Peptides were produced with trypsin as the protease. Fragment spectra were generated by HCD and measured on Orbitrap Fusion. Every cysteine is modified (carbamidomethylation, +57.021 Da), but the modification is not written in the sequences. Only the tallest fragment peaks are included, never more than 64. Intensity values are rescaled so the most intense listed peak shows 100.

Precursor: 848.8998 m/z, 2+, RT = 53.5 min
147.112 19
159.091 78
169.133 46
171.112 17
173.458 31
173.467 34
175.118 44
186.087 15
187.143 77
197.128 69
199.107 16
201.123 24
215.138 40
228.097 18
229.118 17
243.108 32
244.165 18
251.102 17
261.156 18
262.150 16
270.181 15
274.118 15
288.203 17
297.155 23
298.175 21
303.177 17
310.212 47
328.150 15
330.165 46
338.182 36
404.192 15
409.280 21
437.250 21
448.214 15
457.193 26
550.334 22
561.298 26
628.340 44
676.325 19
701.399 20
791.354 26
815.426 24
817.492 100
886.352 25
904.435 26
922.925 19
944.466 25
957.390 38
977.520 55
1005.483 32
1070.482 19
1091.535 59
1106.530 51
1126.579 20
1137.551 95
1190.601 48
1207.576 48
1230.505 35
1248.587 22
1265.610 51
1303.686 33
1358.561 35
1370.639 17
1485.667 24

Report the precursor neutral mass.
Computed: 1695.785 Da. Method: (m/z − 1.00728) × 2.

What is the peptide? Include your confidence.
GSTWQCCPGLLVYR
Reliability: very strong

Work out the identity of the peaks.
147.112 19 ?
159.091 78 imm. W
169.133 46 ?
171.112 17 ?
173.458 31 ?
173.467 34 ?
175.118 44 y(1)
186.087 15 ?
187.143 77 ?
197.128 69 ?
199.107 16 ?
201.123 24 ?
215.138 40 ?
228.097 18 b(3)-H2O
229.118 17 ?
243.108 32 ?
244.165 18 ?
251.102 17 ?
261.156 18 ?
262.150 16 ?
270.181 15 ?
274.118 15 ?
288.203 17 ?
297.155 23 ?
298.175 21 ?
303.177 17 ?
310.212 47 ?
328.150 15 ?
330.165 46 ?
338.182 36 y(2)
404.192 15 ?
409.280 21 ?
437.250 21 y(3)
448.214 15 ?
457.193 26 ?
550.334 22 y(4)
561.298 26 ?
628.340 44 ?
676.325 19 ?
701.399 20 ?
791.354 26 ?
815.426 24 ?
817.492 100 y(7)
886.352 25 ?
904.435 26 ?
922.925 19 ?
944.466 25 ?
957.390 38 ?
977.520 55 y(8)
1005.483 32 ?
1070.482 19 ?
1091.535 59 ?
1106.530 51 ?
1126.579 20 ?
1137.551 95 y(9)
1190.601 48 ?
1207.576 48 ?
1230.505 35 ?
1248.587 22 y(10)-NH3
1265.610 51 y(10)
1303.686 33 ?
1358.561 35 ?
1370.639 17 ?
1485.667 24 ?

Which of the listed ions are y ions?
y1, y2, y3, y4, y7, y8, y9 and y10.

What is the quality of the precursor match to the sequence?
Theoretical m/z = 848.9003, thus error = -0.6 ppm.

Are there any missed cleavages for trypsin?
None were missed.

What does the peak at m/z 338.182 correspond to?
The m/z 338.182 peak is y(2), meaning the last 2 residues (YR), charge 1+.